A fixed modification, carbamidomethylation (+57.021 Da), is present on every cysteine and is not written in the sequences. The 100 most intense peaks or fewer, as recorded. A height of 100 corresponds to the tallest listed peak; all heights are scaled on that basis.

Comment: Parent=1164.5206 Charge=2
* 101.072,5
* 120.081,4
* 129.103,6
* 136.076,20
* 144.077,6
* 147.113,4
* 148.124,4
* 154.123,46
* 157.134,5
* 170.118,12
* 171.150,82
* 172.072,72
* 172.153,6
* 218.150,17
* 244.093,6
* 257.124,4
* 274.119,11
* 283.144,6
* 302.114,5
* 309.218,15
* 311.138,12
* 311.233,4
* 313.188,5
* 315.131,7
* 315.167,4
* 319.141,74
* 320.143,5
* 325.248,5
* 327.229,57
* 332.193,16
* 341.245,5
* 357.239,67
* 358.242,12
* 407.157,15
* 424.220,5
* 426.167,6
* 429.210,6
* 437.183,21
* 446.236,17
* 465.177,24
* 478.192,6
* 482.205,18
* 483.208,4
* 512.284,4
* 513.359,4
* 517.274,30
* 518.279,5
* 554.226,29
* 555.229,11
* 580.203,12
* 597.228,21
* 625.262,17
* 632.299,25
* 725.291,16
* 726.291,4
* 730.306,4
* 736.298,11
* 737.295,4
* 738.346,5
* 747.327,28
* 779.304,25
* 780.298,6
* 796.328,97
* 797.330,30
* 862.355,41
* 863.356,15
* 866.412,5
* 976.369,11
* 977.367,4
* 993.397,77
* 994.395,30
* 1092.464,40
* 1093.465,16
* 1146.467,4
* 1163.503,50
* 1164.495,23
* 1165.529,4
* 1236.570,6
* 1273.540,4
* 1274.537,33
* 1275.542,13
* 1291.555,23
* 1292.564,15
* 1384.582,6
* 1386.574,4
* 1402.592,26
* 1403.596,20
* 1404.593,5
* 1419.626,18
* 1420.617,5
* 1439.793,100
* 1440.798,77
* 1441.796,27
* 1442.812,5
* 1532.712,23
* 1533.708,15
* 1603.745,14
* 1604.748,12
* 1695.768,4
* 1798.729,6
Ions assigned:
y_1 +K 147.113
y_2 +A 218.150
y_3 +N 332.193
y_4 +N 446.236
y_5 +A 517.274
y_6 +D 632.299
y_7 +D 747.327
y_8 +D 862.355
y_9 +M 993.397
y_10 +V 1092.464
y_12 +QA 1291.555
y_13 +Q 1419.626
y_14 +L 1532.712
y_15 +A 1603.745
y_16^2 +Q 866.412
b_1 +[+43.0058]-Q 172.072
b_2 +F 319.141
b_3 +Y 482.205
b_4 +D 597.228
b_5 +Q 725.291
b_6 +A 796.328
b_10 1236.570
y_1-H2O 129.103
y_3-NH3 315.167
y_4-NH3 429.210
y_7-NH3 730.306
y_9-NH3 976.369
y_11-NH3 1146.467
y_12-H2O 1273.540
y_12-NH3 1274.537
y_13-NH3 1402.592
b_2-NH3 302.114
b_3-NH3 465.177
b_4-NH3 580.203
b_6-NH3 779.304
a_1 144.077
DQ internal 244.093
QQ internal 257.124
FY-CO internal 283.144
FY internal 311.138
QAL internal 313.188
DQA internal 315.131
YDQ internal 407.157
FYD internal 426.167
YDQA internal 478.192
FYDQ internal 554.226
immonium Q 101.072
immonium F 120.081
immonium Y 136.076
b_2 M+1 320.143
b_3 M+1 483.208
y_5 M+1 518.279
FYDQ internal M+1 555.229
b_5 M+1 726.291
b_6 M+1 797.330
y_8 M+1 863.356
y_9-NH3 M+1 977.367
y_9 M+1 994.395
y_10 M+1 1093.465
y_12-NH3 M+1 1275.542
y_12 M+1 1292.564
y_13-NH3 M+1 1403.596
y_13-NH3 M+2 1404.593
y_14 M+1 1533.708
y_15 M+1 1604.748
Peptide: [+43.0058]-QFYDQALQQAVMDDDANNAK
Chance of being right: 0.90
PTMs: carbamylation on the N-terminus | Monoisotopic mass: 2327.0124 Da | Precursor mass error: +6.1 ppm | Bonds covered: 18 of 19 | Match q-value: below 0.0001 | From protein: CD81 antigen (Cd81, P35762) | Position in protein: 125-144 | Species: Mus musculus | Precursor neutral mass: 2327.027 Da | Order not shown by the fragments: Q9-A10

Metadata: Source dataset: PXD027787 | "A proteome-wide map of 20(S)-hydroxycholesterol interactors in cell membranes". The sample under study is from Mus musculus. Experimental condition: strain: NIH3T3; material: cell lysate; extract: biotinylated 20(S)-hydroxycholesterol probe pulldown. Proteolytic enzyme: trypsin. Spectra were acquired by HCD fragmentation.